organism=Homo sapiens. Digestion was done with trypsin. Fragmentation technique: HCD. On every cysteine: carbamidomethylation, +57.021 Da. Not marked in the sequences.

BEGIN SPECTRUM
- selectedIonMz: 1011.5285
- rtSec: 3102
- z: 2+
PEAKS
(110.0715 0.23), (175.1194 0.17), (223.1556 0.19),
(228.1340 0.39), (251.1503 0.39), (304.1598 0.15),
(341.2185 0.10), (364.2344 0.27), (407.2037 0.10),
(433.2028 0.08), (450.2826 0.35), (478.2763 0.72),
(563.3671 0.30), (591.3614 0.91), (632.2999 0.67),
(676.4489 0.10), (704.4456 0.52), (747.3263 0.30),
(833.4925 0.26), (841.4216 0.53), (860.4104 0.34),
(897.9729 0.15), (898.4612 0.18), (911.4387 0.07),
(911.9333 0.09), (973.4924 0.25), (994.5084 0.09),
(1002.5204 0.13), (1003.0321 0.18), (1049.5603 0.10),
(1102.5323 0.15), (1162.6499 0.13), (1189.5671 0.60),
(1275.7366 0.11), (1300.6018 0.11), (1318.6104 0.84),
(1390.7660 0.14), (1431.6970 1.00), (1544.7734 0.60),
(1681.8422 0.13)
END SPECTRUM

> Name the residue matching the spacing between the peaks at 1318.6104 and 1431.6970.
The separation is 113.0866, consistent with leucine or isoleucine (L/I) at residue mass 113.0841.

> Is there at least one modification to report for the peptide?
Negative.

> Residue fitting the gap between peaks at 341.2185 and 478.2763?
Peak-to-peak difference 137.0578; matches histidine (H), residue mass 137.0589.

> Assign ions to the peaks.
y12 1431.6970, b5 591.3614, y11 1318.6104, b4 478.2763, y5 632.2999, y10 1189.5671, y13 1544.7734, y14++ 841.4216, b6 704.4456, internal-LH 251.1503, b2 228.1340, a4 450.2826, y7 860.4104, a5 563.3671, y6 747.3263, internal-LHL 364.2344, b7 833.4925, y8 973.4924, immonium H 110.0715, internal-LH-CO 223.1556, y1 175.1194, y15++ 897.9729, y9 1102.5323, y2 304.1598, b12 1390.7660, b10 1162.6499, precursor-H2O++ 1002.5204, y14 1681.8422, y11-H2O 1300.6018, b11 1275.7366, a6 676.4489, b9 1049.5603, b3 341.2185, y3 433.2028

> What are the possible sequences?
1) VQLHLIESEILDAQEER (high)

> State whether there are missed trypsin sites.
Zero missed sites.

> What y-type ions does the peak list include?
y1, y2, y3, y5, y6, y7, y8, y9, y10, y11, y12, y13, y14 and y15.

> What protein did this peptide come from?
WD repeat-containing protein 19 (WDR19, Q8NEZ3), residues 448 to 464.

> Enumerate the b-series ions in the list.
b2, b3, b4, b5, b6, b7, b9, b10, b11 and b12.